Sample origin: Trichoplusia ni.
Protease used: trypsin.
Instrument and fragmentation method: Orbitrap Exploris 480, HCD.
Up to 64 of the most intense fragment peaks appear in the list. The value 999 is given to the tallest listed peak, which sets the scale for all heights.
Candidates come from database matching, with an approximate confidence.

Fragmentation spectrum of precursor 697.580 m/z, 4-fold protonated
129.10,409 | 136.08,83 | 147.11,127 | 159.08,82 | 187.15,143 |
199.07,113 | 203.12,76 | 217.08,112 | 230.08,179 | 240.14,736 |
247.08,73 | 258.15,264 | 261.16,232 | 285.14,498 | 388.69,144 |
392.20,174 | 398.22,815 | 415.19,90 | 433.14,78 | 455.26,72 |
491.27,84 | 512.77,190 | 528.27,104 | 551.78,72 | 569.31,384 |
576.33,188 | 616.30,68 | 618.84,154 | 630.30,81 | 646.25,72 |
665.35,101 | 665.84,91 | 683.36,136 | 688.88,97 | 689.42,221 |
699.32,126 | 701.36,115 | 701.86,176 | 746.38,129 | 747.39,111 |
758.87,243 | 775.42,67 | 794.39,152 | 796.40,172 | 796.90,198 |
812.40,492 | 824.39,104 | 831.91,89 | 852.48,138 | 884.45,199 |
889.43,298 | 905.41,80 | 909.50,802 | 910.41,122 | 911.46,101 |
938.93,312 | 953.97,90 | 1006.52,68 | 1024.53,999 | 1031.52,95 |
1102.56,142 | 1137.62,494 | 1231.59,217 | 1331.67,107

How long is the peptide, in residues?
Its length is 25 residues.

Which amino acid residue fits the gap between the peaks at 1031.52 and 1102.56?
The match is alanine (A): gap 71.04, residue mass 71.04.

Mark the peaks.
- y1, 147.11
- y2, 261.16
- y3, 392.20
- y4, 491.27
- y6, 747.39
- y7, 884.45
- y8, 1031.52
- y9, 1102.56
- y9²⁺, 551.78
- y10, 1231.59
- y10²⁺, 616.30
- y11²⁺, 665.84
- y12²⁺, 701.36
- y13²⁺, 758.87
- y14²⁺, 824.39
- y16²⁺, 910.41
- y17²⁺, 938.93
- b2, 285.14
- b3, 398.22
- b6, 683.36
- b7, 812.40
- y1-H2O, 129.10
- b6-H2O, 665.35
- b7-H2O, 794.39
- int GGD, 230.08
- int PTSE, 415.19
- int DMDA, 433.14
- y12²⁺+i, 701.86

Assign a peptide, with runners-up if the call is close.
FHIPTSEVGGDMDAVEAFHQQVMNK (confidence 0.99)